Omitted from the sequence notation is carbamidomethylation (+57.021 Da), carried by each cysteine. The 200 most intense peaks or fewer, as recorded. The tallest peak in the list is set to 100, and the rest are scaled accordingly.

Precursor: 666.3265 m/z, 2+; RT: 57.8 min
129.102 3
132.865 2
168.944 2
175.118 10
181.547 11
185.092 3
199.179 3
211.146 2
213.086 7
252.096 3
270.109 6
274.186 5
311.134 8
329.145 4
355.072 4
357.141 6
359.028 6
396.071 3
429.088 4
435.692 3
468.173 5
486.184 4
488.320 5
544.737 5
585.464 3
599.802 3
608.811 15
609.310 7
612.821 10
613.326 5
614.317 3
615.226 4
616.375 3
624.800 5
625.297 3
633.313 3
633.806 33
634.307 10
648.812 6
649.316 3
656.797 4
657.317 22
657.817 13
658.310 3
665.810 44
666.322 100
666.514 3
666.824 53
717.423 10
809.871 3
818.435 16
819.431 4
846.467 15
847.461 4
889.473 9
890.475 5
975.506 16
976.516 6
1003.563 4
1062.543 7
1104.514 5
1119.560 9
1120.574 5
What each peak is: 175.118 -> y1, 274.186 -> y2, 488.320 -> y4, 616.375 -> y5, 717.423 -> y6, 846.467 -> y7, 975.506 -> y8, 1062.543 -> y9, 1119.560 -> y10, 608.811 -> y11++, 213.086 -> b2, 270.109 -> b3, 357.141 -> b4, 486.184 -> b5, 615.226 -> b6, 599.802 -> y11-H2O++, 252.096 -> b3-H2O, 468.173 -> b5-H2O, 185.092 -> a2, 329.145 -> a4, 657.317 -> precursor-H2O++, 666.322 -> precursor++, 609.310 -> y11++ 13C, 657.817 -> precursor-H2O++ 13C, 666.824 -> precursor++ 13C, 976.516 -> y8 13C
Proposed peptide: DPGSEETQTLVR, confident
Mods: none
Calculated mass: 1330.6365 Da
Mass error: +1.5 ppm
Explained intensity: 57%
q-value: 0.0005
Protein match: Elongation factor 1-gamma (Eef1g, Q9D8N0)
Organism: Mus musculus
Precursor neutral mass: 1330.638 Da
Order not shown by the fragments: T9-L10

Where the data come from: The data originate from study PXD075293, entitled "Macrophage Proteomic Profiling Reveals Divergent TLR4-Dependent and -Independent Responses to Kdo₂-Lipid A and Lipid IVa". Sample organism: Mus musculus. Immortalized mouse bone-marrow-derived macrophages were stimulated with hexa-acylated Kdo2-lipid A or tetra-acylated lipid IVa extracellularly, by transfection, or by Pam3CSK4 priming followed by transfection (non-canonical inflammasome stimulation), and profiled by label-free proteomics. These runs are a pilot comparing acyloxyacyl hydrolase (AOAH) knockout and wild-type macrophages under double stimulation with Kdo2-lipid A. Recorded for this sample: strain: immortalized bone-marrow-derived macrophages (iBMDM); material: cells; genotype: wild type; treatment: Pam3CSK4 priming then transfected Kdo2-lipid A (double stimulation); time: 6 h priming then 24 h transfection. The peptides come from proteins digested with trypsin. Acquisition: HCD on LTQ Orbitrap Elite.